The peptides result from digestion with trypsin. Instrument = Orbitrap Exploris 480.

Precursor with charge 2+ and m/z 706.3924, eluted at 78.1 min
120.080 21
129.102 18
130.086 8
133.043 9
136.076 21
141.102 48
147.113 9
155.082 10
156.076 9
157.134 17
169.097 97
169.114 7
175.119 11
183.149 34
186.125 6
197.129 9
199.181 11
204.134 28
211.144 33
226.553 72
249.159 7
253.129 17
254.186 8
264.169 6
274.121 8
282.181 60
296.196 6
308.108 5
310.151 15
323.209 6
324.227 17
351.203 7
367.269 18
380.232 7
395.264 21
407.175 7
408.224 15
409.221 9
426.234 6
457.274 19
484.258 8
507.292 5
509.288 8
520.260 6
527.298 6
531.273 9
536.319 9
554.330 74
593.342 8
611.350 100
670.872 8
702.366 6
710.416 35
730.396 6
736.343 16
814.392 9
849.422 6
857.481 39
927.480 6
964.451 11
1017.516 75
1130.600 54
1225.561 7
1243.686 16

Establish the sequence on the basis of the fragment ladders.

With m/z 706.3924 and charge 2+, the precursor has a neutral mass of 1410.770 Da.

y ions in order from the C-terminus, measured from water plus a proton (19.018):
y1 147.113: +128.095 = K
y2 204.134: +57.021 = G
y ion 457.274: +253.140 = tentatively P + R, order unknown
y ion 554.330: +97.056 = P
y ion 611.350: +57.020 = G
y ion 710.416: +99.066 = V
y ion 857.481: +147.065 = F
y ion 1017.516: +160.035 = C(+57.02)
y ion 1130.600: +113.084 = L/I
y ion 1243.686: +113.086 = L/I
Beyond the last y ion, up to the whole peptide (MH+): 168.09 = tentatively A + P, order unknown

b series, N-terminal residue first, counted from a proton (1.007):
b2 169.097: +168.090 = tentatively A + P, order unknown
b3 282.181: +113.084 = L/I
b4 395.264: +113.083 = L/I
b6 702.366: +307.102 = tentatively C(+57.02) + F, order unknown

Result: [gap 168.090]LLC[Carbamidomethyl]FVGP[gap 253.140]GK, incomplete where a mass is shown. Mass does not tell L from I, so L stands for either.

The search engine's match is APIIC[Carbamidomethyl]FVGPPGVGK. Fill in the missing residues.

- AP: calculated 168.090, observed 168.090
- PGV: calculated 253.143, observed 253.140
The peptide's calculated mass is 1410.769 Da.

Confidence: secure
What each peak is:
- 147.113: y1
- 204.134: y2
- 457.274: y5
- 554.330: y6
- 611.350: y7
- 710.416: y8
- 857.481: y9
- 1017.516: y10
- 1130.600: y11
- 1243.686: y12
- 670.872: y13^2
- 169.097: b2
- 282.181: b3
- 395.264: b4
- 702.366: b6
- 129.102: y1-H2O
- 130.086: y1-NH3
- 186.125: y2-H2O
- 264.169: b3-H2O
- 141.102: a2
- 254.186: a3
- 367.269: a4
- 155.082: int GP
- 183.149: int PI-CO
- 211.144: int PI
- 274.121: int IC[Carbamidomethyl]
- 308.108: int C[Carbamidomethyl]F
- 324.227: int PII
- 351.203: int VGPP
- 407.175: int C[Carbamidomethyl]FV
- 408.224: int PPGVG
- 484.258: int PIIC[Carbamidomethyl]
- 520.260: int IC[Carbamidomethyl]FV
- 730.396: int PIIC[Carbamidomethyl]FV
- 120.080: imm F
- 133.043: imm C(cam)